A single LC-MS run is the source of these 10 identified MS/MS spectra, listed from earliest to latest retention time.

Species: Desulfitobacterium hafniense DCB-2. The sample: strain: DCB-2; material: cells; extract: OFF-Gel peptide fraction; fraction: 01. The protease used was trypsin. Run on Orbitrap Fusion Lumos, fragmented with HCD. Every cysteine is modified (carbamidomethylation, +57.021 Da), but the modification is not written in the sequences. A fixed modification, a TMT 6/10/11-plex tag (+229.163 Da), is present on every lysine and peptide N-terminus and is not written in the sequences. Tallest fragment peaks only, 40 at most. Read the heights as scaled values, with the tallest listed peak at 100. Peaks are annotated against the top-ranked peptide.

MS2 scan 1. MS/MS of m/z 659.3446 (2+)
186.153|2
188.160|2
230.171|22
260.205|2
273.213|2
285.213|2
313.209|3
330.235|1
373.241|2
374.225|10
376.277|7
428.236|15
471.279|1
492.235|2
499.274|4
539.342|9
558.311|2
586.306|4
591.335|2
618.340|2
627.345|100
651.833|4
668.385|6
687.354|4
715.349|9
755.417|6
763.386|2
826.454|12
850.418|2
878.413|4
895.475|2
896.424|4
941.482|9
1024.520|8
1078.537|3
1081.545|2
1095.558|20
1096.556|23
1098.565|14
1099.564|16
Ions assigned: 376.28 = y1, 539.34 = y2, 668.39 = y3, 755.42 = y4, 826.45 = y5, 941.48 = y6, 492.24 = b2, 428.24 = b2-CH4SO, 499.27 = b3-CH4SO, 586.31 = b4-CH4SO, 715.35 = b5-CH4SO, 878.41 = b6-CH4SO, 627.35 = precursor-CH4SO(2+), 230.17 = cleaved tag
Interpretation: M[+15.9949]DASEYK 90%
Chemical formula: C51[13C]8H94N10[15N]2O19S

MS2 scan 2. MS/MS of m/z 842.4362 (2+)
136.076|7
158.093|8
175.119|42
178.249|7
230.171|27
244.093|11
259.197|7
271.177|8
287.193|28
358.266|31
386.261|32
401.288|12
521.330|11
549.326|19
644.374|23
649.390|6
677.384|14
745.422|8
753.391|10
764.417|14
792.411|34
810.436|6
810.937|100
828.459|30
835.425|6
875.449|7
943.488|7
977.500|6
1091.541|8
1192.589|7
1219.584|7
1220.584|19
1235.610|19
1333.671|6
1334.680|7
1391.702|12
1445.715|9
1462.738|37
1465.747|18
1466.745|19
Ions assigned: 175.12 = y1, 401.29 = y3, 644.37 = y5, 745.42 = y6, 287.19 = b1, 386.26 = b2, 549.33 = b3, 677.38 = b4, 792.41 = b5, 158.09 = y1-NH3, 271.18 = y2-NH3, 828.46 = y7-CH4SO, 943.49 = y8-CH4SO, 1333.67 = y11-CH4SO, 875.45 = b6-CH4SO, 1219.58 = b9-CH4SO, 259.20 = a1, 358.27 = a2, 521.33 = a3, 649.39 = a4, 764.42 = a5, 810.44 = precursor-CH4SO(2+), 244.09 = int. QD, 136.08 = Y immonium, 230.17 = cleaved tag, 1334.68 = y11-CH4SO+i
Interpretation: GVYQDM[+15.9949]TNEILR 99%
Chemical formula: C69[13C]4H119N18[15N]O24S

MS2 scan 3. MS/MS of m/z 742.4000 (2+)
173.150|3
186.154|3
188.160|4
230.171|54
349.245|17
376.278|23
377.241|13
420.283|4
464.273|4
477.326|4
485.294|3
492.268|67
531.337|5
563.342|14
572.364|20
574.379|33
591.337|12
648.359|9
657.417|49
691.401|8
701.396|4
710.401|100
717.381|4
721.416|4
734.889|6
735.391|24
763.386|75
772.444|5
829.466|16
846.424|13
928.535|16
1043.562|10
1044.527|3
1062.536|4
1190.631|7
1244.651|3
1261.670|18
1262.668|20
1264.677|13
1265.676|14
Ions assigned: 376.28 = y1, 477.33 = y2, 574.38 = y3, 721.42 = y4, 377.24 = b1, 492.27 = b2, 591.34 = b3, 648.36 = b4, 763.39 = b5, 657.42 = y4-CH4SO, 772.44 = y5-CH4SO, 829.47 = y6-CH4SO, 928.54 = y7-CH4SO, 1043.56 = y8-CH4SO, 846.42 = b6-CH4SO, 1044.53 = b8-CH4SO, 349.25 = a1, 464.27 = a2, 563.34 = a3, 735.39 = a5, 710.40 = precursor-CH4SO(2+), 230.17 = cleaved tag
Interpretation: FDVGDM[+15.9949]PTK 99%
Chemical formula: C60[13C]8H108N12[15N]2O20S

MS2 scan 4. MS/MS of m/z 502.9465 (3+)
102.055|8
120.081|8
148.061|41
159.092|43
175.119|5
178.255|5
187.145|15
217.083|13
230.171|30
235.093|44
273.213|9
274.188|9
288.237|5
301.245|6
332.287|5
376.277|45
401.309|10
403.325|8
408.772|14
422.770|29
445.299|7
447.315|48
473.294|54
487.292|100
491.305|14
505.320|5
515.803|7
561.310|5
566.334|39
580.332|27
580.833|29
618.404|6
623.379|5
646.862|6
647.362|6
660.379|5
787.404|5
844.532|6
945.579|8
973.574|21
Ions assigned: 148.06 = y1, 235.09 = y2, 844.53 = b4, 422.77 = b4(2+), 973.57 = b5, 487.29 = b5(2+), 580.33 = b6(2+), 217.08 = y2-H2O, 945.58 = a5, 102.06 = E immonium, 159.09 = W immonium, 230.17 = cleaved tag, 580.83 = b6(2+)+i
Interpretation: KAGEEWLSE 99%
Chemical formula: C62[13C]8H109N13[15N]2O21

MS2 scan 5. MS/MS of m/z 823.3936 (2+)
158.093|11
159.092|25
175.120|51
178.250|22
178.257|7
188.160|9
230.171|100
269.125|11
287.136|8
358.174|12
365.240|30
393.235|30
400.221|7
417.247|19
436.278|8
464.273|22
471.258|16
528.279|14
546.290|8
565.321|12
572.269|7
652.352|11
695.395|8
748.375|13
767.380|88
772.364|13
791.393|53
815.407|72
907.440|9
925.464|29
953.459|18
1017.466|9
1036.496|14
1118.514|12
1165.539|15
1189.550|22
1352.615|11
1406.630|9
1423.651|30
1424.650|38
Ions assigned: 175.12 = y1, 417.25 = y3, 546.29 = y4, 393.24 = b1, 464.27 = b2, 565.32 = b3, 652.35 = b4, 767.38 = b5, 953.46 = b6, 158.09 = y1-NH3, 287.14 = y2-NH3, 400.22 = y3-NH3, 528.28 = y4-H2O, 815.41 = y6-CH4SO, 1017.47 = y8-CH4SO, 1118.51 = y9-CH4SO, 1189.55 = y10-CH4SO, 1036.50 = b7-CH4SO, 1165.54 = b8-CH4SO, 365.24 = a1, 436.28 = a2, 925.46 = a6, 791.39 = precursor-CH4SO(2+), 159.09 = W immonium, 230.17 = cleaved tag
Interpretation: YATSDWM[+15.9949]ELER 99%
Chemical formula: C69[13C]4H109N16[15N]O24S

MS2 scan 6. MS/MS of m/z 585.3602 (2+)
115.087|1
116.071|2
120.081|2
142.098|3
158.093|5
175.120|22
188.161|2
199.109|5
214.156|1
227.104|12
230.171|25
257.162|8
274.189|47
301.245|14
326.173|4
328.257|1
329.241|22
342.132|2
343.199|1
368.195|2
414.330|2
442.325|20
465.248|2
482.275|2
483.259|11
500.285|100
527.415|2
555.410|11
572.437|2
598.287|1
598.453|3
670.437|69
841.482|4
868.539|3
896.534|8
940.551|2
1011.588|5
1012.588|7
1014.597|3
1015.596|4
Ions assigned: 175.12 = y1, 274.19 = y2, 500.29 = y4, 841.48 = y7, 329.24 = b1, 442.33 = b2, 555.41 = b3, 670.44 = b4, 896.53 = b6, 158.09 = y1-NH3, 257.16 = y2-NH3, 482.28 = y4-H2O, 483.26 = y4-NH3, 598.29 = y5-NH3, 301.25 = a1, 414.33 = a2, 527.42 = a3, 868.54 = a6, 199.11 = int. PE-CO, 227.10 = int. PE, 326.17 = int. LDP, 342.13 = int. DPE, 230.17 = cleaved tag
Interpretation: VLLDPEVR 99%
Chemical formula: C50[13C]4H93N12[15N]O15

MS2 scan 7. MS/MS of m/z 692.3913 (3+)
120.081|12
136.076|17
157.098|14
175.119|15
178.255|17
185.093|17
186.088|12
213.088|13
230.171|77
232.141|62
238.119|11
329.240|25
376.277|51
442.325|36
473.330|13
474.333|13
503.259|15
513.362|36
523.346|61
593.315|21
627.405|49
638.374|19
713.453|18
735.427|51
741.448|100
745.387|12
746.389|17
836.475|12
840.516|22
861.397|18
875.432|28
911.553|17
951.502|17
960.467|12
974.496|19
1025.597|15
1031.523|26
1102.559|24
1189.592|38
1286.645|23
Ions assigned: 376.28 = y1, 523.35 = y2, 638.37 = y3, 735.43 = y4, 836.48 = y5, 951.50 = y6, 329.24 = b1, 442.33 = b2, 513.36 = b3, 627.41 = b4, 741.45 = b5, 840.52 = b6, 911.55 = b7, 1025.60 = b8, 713.45 = a5, 185.09 = int. PD-CO, 186.09 = int. AN, 213.09 = int. PD, 120.08 = F immonium, 230.17 = cleaved tag
Interpretation: VLANNVANVDTPDFK 99%
Chemical formula: C87[13C]8H153N21[15N]2O28

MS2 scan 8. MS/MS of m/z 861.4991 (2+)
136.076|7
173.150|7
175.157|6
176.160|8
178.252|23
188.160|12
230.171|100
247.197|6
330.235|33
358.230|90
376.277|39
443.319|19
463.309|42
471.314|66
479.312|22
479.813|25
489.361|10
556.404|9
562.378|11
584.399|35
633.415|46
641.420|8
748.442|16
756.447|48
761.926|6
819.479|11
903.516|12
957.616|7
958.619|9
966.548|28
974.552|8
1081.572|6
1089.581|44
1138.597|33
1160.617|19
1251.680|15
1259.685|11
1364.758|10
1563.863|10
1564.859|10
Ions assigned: 376.28 = y1, 463.31 = y2, 562.38 = y3, 633.42 = y4, 748.44 = y5, 819.48 = y6, 966.55 = y7, 1081.57 = y8, 1138.60 = y9, 1251.68 = y10, 1364.76 = y11, 358.23 = b1, 471.31 = b2, 584.40 = b3, 641.42 = b4, 756.45 = b5, 903.52 = b6, 974.55 = b7, 1089.58 = b8, 1160.62 = b9, 1259.69 = b10, 330.24 = a1, 443.32 = a2, 556.40 = a3, 230.17 = cleaved tag
Interpretation: QLIGDFADAVSK 99%
Chemical formula: C72[13C]8H130N16[15N]2O23

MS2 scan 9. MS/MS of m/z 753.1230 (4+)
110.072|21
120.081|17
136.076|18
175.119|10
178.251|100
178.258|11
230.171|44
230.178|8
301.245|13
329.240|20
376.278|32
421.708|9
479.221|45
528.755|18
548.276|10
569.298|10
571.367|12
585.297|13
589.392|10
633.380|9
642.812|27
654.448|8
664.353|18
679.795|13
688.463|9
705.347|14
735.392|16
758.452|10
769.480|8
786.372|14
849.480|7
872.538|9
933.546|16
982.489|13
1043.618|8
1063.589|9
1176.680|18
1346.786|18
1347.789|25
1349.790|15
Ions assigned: 175.12 = y1, 569.30 = y4, 982.49 = y8, 329.24 = b1, 705.35 = b4, 421.71 = b5(2+), 479.22 = b6(2+), 528.76 = b7(2+), 585.30 = b8(2+), 642.81 = b9(2+), 786.37 = b12(2+), 301.25 = a1, 110.07 = H immonium, 230.17 = cleaved tag
Interpretation: VCSEHDVLDATDLETILNADHWAR 90%
Chemical formula: C126[13C]4H202N35[15N]O44S

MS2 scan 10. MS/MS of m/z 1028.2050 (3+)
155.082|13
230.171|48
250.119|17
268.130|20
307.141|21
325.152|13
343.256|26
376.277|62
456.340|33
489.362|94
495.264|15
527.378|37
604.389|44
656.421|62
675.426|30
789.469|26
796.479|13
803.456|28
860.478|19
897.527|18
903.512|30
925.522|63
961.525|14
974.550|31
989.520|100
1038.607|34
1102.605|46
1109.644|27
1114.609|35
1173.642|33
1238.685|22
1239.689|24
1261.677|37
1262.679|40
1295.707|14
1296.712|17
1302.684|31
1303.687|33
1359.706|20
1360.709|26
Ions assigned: 376.28 = y1, 489.36 = y2, 604.39 = y3, 675.43 = y4, 789.47 = y5, 903.51 = y6, 974.55 = y7, 343.26 = b1, 456.34 = b2, 527.38 = b3, 656.42 = b4, 803.46 = b5, 860.48 = b6, 989.52 = b7, 1102.61 = b8, 1173.64 = b9, 1302.68 = b10, 1359.71 = b11, 1114.61 = y9-CH4SO, 1261.68 = y10-CH4SO, 796.48 = b6-CH4SO, 925.52 = b7-CH4SO, 1038.61 = b8-CH4SO, 1109.64 = b9-CH4SO, 1238.69 = b10-CH4SO, 1295.71 = b11-CH4SO, 961.53 = a7, 155.08 = int. GP, 230.17 = cleaved tag, 1239.69 = b10-CH4SO+i, 1262.68 = y10-CH4SO+i, 1296.71 = b11-CH4SO+i, 1303.69 = b10+i, 1360.71 = b11+i
Interpretation: LLAEM[+15.9949]GEIAEGPSTIFGM[+15.9949]ANNADLK 99%
Chemical formula: C128[13C]8H222N30[15N]2O44S2